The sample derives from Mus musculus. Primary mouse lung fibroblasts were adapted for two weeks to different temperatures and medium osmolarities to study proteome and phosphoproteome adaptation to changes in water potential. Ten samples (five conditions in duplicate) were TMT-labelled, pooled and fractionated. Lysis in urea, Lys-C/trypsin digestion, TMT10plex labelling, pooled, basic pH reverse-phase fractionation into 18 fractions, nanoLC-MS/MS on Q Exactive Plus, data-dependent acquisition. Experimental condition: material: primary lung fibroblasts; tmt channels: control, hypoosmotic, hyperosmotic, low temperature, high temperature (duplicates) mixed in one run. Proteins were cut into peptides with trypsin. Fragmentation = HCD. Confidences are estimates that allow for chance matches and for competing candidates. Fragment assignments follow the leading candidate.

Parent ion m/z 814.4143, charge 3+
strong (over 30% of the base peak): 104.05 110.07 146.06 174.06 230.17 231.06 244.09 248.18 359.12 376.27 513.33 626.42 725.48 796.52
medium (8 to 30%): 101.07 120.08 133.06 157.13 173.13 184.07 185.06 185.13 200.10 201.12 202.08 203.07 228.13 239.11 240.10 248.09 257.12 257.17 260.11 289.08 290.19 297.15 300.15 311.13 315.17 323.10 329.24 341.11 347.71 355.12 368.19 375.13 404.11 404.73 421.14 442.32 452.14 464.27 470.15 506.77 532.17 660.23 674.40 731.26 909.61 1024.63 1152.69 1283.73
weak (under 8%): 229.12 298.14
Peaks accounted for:
imm(Q)	101.07
imm(M)	104.05
imm(H)	110.07
a1+	146.06
int AL-CO	157.13
int SI-CO	173.13
b1+	174.06
int NS-H2O	184.07
int AL	185.13
int QA	200.10
int SI	201.12
int NS	202.08
int DD-CO	203.07
int LN	228.13
int DL	229.12
tag ion	230.17
int DD	231.06
int DQ	244.09
int QQ	257.12
y2++	257.17
int MQ	260.11
b2+	289.08
int LNS-H2O	297.15
int DLA	300.15
int LNS	315.17
int DDQ	359.12
int MQD	375.13
y1+	376.27
b3+	404.11
y2+	513.33
b4+	532.17
y3+	626.42
b5+	660.23
y4+	725.48
b6+	731.26
y5+	796.52
y6+	909.61
y7+	1024.63
y8+	1152.69
y9+	1283.73
Rank 1: (+42.01)-MDDQQALNSIMQDLAVLHK(+229.16)
P(correct): 99%
Monoisotopic mass: 2440.2293 Da
Explained intensity: 75%
Bond coverage: 15 of 18
Organism: Mus musculus
Observed mass: 2440.221 Da
Stretches of unproven order: L7-I10